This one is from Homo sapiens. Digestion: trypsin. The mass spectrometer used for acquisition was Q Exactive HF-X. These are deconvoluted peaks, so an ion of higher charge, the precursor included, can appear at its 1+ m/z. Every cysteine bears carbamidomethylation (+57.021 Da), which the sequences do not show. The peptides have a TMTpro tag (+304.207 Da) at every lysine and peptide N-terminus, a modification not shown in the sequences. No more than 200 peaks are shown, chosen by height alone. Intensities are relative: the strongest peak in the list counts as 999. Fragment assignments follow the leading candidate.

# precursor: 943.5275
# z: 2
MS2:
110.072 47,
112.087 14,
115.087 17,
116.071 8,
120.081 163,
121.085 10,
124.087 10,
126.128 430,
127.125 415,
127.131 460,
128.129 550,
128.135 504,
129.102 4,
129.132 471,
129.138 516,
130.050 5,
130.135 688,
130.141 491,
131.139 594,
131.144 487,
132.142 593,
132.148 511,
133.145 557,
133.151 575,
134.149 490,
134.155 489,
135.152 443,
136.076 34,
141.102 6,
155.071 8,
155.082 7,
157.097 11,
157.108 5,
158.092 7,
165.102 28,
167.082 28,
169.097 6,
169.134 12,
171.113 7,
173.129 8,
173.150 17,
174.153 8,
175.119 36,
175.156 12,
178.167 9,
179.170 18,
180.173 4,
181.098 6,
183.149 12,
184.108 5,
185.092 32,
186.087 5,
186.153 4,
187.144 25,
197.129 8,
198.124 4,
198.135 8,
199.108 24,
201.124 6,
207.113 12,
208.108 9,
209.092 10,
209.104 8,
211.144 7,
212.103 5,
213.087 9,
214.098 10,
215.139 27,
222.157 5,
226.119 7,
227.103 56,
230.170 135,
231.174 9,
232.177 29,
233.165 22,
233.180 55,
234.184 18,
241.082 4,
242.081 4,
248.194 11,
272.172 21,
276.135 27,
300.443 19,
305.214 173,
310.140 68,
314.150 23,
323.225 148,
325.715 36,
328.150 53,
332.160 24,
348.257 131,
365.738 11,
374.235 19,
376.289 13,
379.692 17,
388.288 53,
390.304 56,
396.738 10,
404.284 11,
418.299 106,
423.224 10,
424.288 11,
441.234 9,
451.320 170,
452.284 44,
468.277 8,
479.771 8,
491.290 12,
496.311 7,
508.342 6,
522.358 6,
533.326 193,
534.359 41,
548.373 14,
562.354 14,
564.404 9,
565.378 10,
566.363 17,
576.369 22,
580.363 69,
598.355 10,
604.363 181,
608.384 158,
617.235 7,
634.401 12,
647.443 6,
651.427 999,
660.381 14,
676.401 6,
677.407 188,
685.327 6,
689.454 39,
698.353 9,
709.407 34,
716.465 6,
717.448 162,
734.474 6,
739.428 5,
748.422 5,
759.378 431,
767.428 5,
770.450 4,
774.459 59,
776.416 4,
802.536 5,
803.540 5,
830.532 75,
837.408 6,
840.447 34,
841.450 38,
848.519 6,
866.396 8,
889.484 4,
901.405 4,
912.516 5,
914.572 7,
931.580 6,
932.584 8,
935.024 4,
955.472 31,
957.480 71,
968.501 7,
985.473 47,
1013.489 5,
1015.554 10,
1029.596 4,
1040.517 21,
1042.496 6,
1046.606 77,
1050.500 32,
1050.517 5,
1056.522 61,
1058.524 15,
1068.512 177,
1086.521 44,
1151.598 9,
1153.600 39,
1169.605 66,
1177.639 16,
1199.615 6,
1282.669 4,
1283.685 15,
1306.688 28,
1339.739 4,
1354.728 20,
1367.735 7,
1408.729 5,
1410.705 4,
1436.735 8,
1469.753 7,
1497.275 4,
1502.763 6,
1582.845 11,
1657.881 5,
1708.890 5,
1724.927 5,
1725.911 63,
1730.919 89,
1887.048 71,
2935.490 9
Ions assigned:
- 126.128: tag reporter
- 127.125: tag reporter
- 127.131: tag reporter
- 128.129: tag reporter
- 128.135: tag reporter
- 129.132: tag reporter
- 129.138: tag reporter
- 130.135: tag reporter
- 130.141: tag reporter
- 131.139: tag reporter
- 131.144: tag reporter
- 132.142: tag reporter
- 132.148: tag reporter
- 133.145: tag reporter
- 133.151: tag reporter
- 134.149: tag reporter
- 134.155: tag reporter
- 135.152: tag reporter
- 305.214: intact tag
- 390.304: a1
- 418.299: b1
- 451.320: y1
- 533.326: b2
- 562.354: y2-H2O
- 576.369: a3
- 580.363: y2
- 604.363: b3
- 689.454: a4
- 709.407: y3
- 717.448: b4
- 802.536: a5
- 830.532: b5
- 840.447: y4
- 931.580: b6
- 955.472: y5
- 1046.606: b7
- 1056.522: y6
- 1151.598: y7-H2O
- 1169.605: y7
- 1177.639: b8
- 1306.688: b9
Sequence: LDAILTDMEEK
Estimated confidence: 99%
Modified residues: only the fixed ones
Formula: C70[13C]14H142N14[15N]4O27S
Calculated mass: 1885.0364 Da
Precursor error: +2.2 ppm
Explained intensity: 69%
Cleavages seen: 10 of 10
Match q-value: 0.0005
Protein: 5-phosphohydroxy-L-lysine phospho-lyase (PHYKPL, Q8IUZ5)
Neutral mass: 1885.040 Da
Order not shown by the fragments: none